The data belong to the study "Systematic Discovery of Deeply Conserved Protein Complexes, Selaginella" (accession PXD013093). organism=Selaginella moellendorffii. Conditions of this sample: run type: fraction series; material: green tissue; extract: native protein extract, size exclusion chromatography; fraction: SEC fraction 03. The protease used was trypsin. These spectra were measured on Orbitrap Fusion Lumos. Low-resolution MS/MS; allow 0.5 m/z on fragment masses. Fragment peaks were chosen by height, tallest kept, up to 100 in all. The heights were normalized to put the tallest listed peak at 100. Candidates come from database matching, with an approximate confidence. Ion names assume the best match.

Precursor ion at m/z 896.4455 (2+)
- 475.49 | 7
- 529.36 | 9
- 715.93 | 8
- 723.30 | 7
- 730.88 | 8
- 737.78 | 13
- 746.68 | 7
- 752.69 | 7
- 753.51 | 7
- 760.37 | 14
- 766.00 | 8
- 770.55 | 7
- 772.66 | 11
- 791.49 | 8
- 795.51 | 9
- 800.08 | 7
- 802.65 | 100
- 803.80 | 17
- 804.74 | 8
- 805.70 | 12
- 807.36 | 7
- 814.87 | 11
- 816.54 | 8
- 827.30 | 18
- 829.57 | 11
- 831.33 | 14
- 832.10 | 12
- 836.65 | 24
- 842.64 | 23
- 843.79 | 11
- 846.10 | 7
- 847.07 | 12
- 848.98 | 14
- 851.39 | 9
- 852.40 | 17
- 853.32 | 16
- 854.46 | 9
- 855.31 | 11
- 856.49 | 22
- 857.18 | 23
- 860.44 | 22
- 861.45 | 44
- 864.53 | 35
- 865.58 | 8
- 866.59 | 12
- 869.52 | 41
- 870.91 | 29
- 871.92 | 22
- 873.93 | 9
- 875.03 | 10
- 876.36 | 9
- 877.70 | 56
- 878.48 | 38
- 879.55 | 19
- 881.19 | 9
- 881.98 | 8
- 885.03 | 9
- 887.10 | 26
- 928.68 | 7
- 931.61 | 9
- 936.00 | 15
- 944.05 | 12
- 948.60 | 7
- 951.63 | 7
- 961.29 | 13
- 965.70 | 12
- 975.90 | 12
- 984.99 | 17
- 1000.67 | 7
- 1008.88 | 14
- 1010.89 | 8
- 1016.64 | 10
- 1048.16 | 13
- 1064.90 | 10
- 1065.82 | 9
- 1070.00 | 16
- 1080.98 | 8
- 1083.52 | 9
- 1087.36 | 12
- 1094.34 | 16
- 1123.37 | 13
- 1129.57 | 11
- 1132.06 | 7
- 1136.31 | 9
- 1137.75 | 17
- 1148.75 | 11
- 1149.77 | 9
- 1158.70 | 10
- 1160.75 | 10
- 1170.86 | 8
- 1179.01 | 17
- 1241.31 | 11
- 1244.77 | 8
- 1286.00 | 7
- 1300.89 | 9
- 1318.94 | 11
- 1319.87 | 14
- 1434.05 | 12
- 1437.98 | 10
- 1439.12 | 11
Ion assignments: 847.07 is y15^2, 861.45 is y8, 931.61 is b8, 1137.75 is y10
Possible peptides:
* VPSAHYEFGANFLSPR - 0.90
Elemental formula: C83H118N22O23
Calculated monoisotopic mass: 1790.8740 Da
Matched intensity: 6%
Species: Selaginella moellendorffii
Neutral mass: 1790.876 Da
Stretches of unproven order: P2-Y6, E7-F8, G9-R16